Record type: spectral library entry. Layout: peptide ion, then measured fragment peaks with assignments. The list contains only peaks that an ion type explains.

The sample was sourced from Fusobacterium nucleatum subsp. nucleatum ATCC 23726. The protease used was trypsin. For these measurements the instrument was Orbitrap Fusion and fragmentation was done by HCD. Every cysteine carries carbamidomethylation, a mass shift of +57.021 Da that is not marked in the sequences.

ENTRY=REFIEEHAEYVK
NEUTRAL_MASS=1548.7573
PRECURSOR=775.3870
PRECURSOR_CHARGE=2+
| MZ | height | label |
| :-: | :-: | :-: |
| 571.269 | 999 | b9 2+ |
| 471.229 | 539 | b7 2+ |
| 506.748 | 381 | b8 2+ |
| 804.392 | 335 | b6 |
| 652.801 | 310 | b10 2+ |
| 147.113 | 141 | y1 |
| 1141.532 | 134 | b9 |
| 941.451 | 116 | b7 |
| 675.349 | 106 | b5 |
| 409.246 | 97 | y3 |
| 246.182 | 87 | y2 |
| 1113.537 | 68 | a9 |
| 562.758 | 61 | b9-NH3 2+ |
| 130.086 | 58 | y1-NH3 |
| 913.457 | 56 | a7 |
| 1012.489 | 54 | b8 |
| 136.076 | 54 | immonium Y |
| 984.494 | 48 | a8 |
| 538.289 | 46 | y4 |
| 609.327 | 44 | y5 |
| 364.151 | 43 | internal AEY |
| 1276.600 | 41 | a10 |
| 1304.599 | 40 | b10 |
| 462.223 | 38 | b7-H2O 2+ |
| 546.305 | 35 | b4 |
| 702.336 | 35 | b11 2+ |
| 1375.665 | 32 | y11-H2O |
| 338.147 | 31 | internal EHA |
| 562.264 | 29 | b9-H2O 2+ |
| 746.387 | 29 | y6 |
| 787.365 | 28 | b6-NH3 |
| 293.114 | 27 | internal EY |
| 498.237 | 27 | b8-NH3 2+ |
| 644.292 | 25 | b10-NH3 2+ |
| 688.840 | 24 | y11-H2O 2+ isotope |
| 766.881 | 24 | p-NH3 2+ |
| 924.426 | 24 | b7-NH3 |
| 688.337 | 23 | y11-H2O 2+ |
| 766.382 | 23 | p-H2O 2+ |
| 462.717 | 22 | b7-NH3 2+ |
| 467.189 | 22 | internal EEHA |
| 647.353 | 21 | a5 |
| 201.087 | 20 | internal AE |
| 520.279 | 19 | y4-H2O |
| 267.110 | 18 | internal EH |
| 1124.508 | 17 | b9-NH3 |
| 501.210 | 16 | internal HAEY |
| 1404.664 | 15 | b11 isotope |
| 518.310 | 15 | a4 |
| 209.104 | 15 | internal HA |
| 1403.655 | 15 | b11 |
| 286.152 | 14 | b2 |
| 228.171 | 14 | y2-H2O |
| 433.220 | 14 | b3 |
END
Conf.: 99%

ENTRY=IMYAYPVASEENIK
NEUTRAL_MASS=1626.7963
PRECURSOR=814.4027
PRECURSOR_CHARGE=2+
| MZ | height | label |
| :-: | :-: | :-: |
| 986.516 | 999 | y9 |
| 136.076 | 627 | immonium Y |
| 245.132 | 564 | b2 |
| 217.137 | 557 | a2 |
| 366.149 | 375 | internal MYA |
| 408.196 | 351 | b3 |
| 147.113 | 324 | y1 |
| 790.396 | 285 | y7 |
| 258.145 | 223 | internal VAS |
| 719.359 | 197 | y6 |
| 1149.577 | 182 | y10 |
| 398.171 | 179 | internal YAY |
| 503.284 | 149 | y4 |
| 889.459 | 142 | y8 |
| 613.285 | 141 | internal PVASEE |
| 374.241 | 126 | y3 |
| 268.166 | 119 | internal PVA |
| 479.233 | 94 | b4 |
| 969.494 | 76 | y9-NH3 |
| 1220.611 | 76 | y11 |
| 1383.679 | 75 | y12 |
END
Conf.: 99%